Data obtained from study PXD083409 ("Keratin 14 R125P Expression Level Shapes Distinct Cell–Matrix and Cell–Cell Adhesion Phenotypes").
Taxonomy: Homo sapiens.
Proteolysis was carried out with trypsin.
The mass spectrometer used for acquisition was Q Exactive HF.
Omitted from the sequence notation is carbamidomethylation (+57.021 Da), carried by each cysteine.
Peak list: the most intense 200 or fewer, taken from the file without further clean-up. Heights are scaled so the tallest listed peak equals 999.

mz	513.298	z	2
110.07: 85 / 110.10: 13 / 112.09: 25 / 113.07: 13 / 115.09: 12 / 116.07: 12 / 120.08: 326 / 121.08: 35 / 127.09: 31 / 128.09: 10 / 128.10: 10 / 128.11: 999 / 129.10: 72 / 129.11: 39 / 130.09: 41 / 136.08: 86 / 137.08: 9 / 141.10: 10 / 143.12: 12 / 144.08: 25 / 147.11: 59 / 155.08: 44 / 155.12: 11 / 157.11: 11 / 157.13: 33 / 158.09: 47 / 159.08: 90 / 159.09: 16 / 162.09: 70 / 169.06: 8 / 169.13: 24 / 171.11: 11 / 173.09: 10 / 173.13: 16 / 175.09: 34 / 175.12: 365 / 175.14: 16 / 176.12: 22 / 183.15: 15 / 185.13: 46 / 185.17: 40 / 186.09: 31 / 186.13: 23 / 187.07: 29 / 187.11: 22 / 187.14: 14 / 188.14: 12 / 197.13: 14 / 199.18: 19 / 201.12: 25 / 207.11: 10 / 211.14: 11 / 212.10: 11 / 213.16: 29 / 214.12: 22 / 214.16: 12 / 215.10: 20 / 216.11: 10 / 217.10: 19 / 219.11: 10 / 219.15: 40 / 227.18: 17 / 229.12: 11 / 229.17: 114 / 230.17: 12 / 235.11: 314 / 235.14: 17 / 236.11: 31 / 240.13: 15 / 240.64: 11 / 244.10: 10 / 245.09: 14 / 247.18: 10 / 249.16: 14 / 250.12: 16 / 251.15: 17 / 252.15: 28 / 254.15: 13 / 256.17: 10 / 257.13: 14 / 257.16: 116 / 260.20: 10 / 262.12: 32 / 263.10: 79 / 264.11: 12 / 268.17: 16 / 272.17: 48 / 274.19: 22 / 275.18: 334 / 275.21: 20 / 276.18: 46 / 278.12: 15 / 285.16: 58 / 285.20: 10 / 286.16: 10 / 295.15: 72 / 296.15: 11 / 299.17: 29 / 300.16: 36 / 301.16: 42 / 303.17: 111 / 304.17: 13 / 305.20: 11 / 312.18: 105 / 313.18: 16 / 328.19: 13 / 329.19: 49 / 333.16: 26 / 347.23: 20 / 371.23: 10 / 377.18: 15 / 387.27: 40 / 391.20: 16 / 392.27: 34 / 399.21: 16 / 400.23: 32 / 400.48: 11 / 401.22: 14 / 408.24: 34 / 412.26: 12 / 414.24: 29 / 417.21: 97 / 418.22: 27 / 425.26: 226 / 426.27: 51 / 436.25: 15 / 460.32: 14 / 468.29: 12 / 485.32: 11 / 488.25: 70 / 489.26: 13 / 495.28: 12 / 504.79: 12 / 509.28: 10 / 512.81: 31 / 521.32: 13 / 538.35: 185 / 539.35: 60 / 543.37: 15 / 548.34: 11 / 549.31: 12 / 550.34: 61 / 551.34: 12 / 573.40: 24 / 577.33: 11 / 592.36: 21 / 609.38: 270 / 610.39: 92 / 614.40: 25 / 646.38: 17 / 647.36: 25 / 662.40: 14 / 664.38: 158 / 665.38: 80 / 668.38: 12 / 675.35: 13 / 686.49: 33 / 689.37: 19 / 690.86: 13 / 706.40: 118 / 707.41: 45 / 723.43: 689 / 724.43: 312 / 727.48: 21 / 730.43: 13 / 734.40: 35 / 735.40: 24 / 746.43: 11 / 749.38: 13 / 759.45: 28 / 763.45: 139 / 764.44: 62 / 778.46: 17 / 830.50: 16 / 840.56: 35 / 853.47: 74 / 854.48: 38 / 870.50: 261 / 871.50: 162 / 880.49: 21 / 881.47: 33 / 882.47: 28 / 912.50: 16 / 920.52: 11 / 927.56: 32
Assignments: 175.12 y1 +R; 312.18 y2 +H; 425.26 y3 +I; 538.35 y4 +I; 609.38 y5 +A; 305.20 y5^2; 723.43 y6 +N; 870.50 y7 +F; 303.17 b2 +[+42.0106]-LF; 417.21 b3 +N; 488.25 b4 +A; 157.11 y1-H2O; 158.09 y1-NH3; 295.15 y2-NH3; 408.24 y3-NH3; 521.32 y4-NH3; 592.36 y5-NH3; 706.40 y6-NH3; 853.47 y7-NH3; 285.16 b2-H2O; 128.11 a1; 275.18 a2; 157.13 internal AI-CO; 185.13 internal AI; 186.09 internal NA; 199.18 internal II-CO; 227.18 internal II; 251.15 internal IH; 262.12 internal FN; 299.17 internal NAI; 333.16 internal FNA; 412.26 internal NAII; 110.07 immonium H; 112.09 immonium R-NH3; 120.08 immonium F; 121.08 immonium F iso1; 129.11 a1 iso1; 176.12 y1 iso1; 276.18 a2 iso1; 286.16 b2-H2O iso1; 296.15 y2-NH3 iso1; 304.17 b2 iso1; 313.18 y2 iso1; 418.22 b3 iso1; 426.27 y3 iso1; 489.26 b4 iso1; 539.35 y4 iso1; 610.39 y5 iso1; 707.41 y6-NH3 iso1; 724.43 y6 iso1; 854.48 y7-NH3 iso1; 871.50 y7 iso1
Top hit: [+42.0106]-LFNAIIHR
How sure: probable, 90%
Competing matches: none
PTMs: acetylation on the N-terminus | Elemental formula: C48H76N14O11 | Calculated mass: 1024.5818 Da | Bond coverage: 7 of 7 | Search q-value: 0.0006 | Residues the ladder does not order: none